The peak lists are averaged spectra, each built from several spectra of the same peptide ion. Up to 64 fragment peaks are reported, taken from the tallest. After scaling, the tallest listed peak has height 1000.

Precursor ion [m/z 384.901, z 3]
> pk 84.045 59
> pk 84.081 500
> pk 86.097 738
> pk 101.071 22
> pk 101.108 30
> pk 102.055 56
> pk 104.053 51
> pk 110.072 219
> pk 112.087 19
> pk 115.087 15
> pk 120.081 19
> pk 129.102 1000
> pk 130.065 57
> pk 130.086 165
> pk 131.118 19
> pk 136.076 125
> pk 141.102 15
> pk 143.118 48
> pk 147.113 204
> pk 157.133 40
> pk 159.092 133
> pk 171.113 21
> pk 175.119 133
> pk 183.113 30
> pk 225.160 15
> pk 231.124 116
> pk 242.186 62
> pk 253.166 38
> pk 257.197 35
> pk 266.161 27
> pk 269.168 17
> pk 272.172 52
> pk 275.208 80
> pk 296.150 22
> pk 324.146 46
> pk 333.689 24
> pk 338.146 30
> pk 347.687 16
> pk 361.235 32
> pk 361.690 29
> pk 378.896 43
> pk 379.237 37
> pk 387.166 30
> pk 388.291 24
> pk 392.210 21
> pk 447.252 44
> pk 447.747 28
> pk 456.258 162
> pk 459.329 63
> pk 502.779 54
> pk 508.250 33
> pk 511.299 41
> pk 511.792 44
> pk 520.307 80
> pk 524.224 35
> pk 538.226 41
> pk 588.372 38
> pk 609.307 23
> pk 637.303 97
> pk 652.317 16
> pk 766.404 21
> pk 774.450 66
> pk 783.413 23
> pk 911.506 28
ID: LKHWEAIKK [99%]
Elemental formula: C55H89N15O12 | Theoretical neutral mass: 1151.6815 Da | Explained intensity: 77% | Bonds covered: 8 of 8 | Protein match: Ribonuclease E (rne, P21513) | Residues: 188-196 | Taxon: Escherichia coli | Residues whose order the peaks leave open: none
Ion assignments:
> pk 84.045 59 imm(E-H2O)
> pk 84.081 500 imm(K-NH3)
> pk 86.097 738 imm(L/I)
> pk 101.071 22 unknown
> pk 101.108 30 imm(K)
> pk 102.055 56 imm(E)
> pk 104.053 51 unknown
> pk 110.072 219 imm(H)
> pk 112.087 19 unknown
> pk 115.087 15 unknown
> pk 120.081 19 unknown
> pk 129.102 1000 y1-H2O
> pk 130.065 57 unknown
> pk 130.086 165 y1-NH3
> pk 131.118 19 unknown
> pk 136.076 125 unknown
> pk 141.102 15 unknown
> pk 143.118 48 unknown
> pk 147.113 204 y1
> pk 157.133 40 unknown
> pk 159.092 133 imm(W)
> pk 171.113 21 unknown
> pk 175.119 133 unknown
> pk 183.113 30 unknown
> pk 225.160 15 b2-NH3
> pk 231.124 116 unknown
> pk 242.186 62 b2
> pk 253.166 38 unknown
> pk 257.197 35 y2-H2O
> pk 266.161 27 int. KH
> pk 269.168 17 unknown
> pk 272.172 52 unknown
> pk 275.208 80 y2
> pk 296.150 22 int. HW-CO
> pk 324.146 46 int. HW
> pk 333.689 24 unknown
> pk 338.146 30 unknown
> pk 347.687 16 b5++
> pk 361.235 32 b3-H2O
> pk 361.690 29 unknown
> pk 378.896 43 precursor-H2O+++
> pk 379.237 37 precursor-H2O+++ isotope
> pk 387.166 30 int. WEA
> pk 388.291 24 y3
> pk 392.210 21 unknown
> pk 447.252 44 y7-H2O++
> pk 447.747 28 y7-NH3++
> pk 456.258 162 y7++
> pk 459.329 63 y4
> pk 502.779 54 unknown
> pk 508.250 33 unknown
> pk 511.299 41 y8-H2O++
> pk 511.792 44 y8-NH3++
> pk 520.307 80 y8++
> pk 524.224 35 int. HWEA
> pk 538.226 41 unknown
> pk 588.372 38 y5
> pk 609.307 23 unknown
> pk 637.303 97 unknown
> pk 652.317 16 unknown
> pk 766.404 21 unknown
> pk 774.450 66 y6
> pk 783.413 23 unknown
> pk 911.506 28 y7

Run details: The sample was prepared from Escherichia coli. Fragmentation used: HCD.